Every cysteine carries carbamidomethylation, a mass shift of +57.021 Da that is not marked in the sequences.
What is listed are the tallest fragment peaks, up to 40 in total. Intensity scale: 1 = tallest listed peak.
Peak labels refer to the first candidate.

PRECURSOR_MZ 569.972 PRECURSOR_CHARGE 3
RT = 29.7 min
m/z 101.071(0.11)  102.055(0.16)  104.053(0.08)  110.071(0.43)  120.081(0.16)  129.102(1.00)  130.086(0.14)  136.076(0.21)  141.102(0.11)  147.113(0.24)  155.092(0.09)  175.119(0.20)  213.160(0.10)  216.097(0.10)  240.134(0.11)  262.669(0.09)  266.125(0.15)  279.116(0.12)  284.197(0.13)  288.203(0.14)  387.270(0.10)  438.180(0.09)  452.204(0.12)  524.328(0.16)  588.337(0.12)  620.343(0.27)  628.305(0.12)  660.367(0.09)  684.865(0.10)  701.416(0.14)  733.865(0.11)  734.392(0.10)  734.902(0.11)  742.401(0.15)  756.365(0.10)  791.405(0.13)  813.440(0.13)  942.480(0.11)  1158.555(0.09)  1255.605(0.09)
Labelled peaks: 129.102 y1-H2O | 147.113 y1 | 102.055 immonium E | 130.086 y1-NH3 | 733.865 y12^2+ | 1158.555 b10-NH3 | 104.053 immonium M
Putative peptide: LKVDKEDVM(+15.99)TCLIK
Confidence in the match: tentative
Neutral mass: 1706.894 Da

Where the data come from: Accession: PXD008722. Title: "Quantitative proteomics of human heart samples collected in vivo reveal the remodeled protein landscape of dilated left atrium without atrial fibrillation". This sample is of Homo sapiens origin. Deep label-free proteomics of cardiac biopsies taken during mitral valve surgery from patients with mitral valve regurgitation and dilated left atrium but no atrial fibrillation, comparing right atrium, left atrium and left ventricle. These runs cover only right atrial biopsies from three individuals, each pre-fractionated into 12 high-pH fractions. Recorded for this sample: material: right atrium biopsy; clinical group: mitral valve regurgitation; fraction: 11. Proteolysis: trypsin. Fragmentation: HCD; instrument: Q Exactive.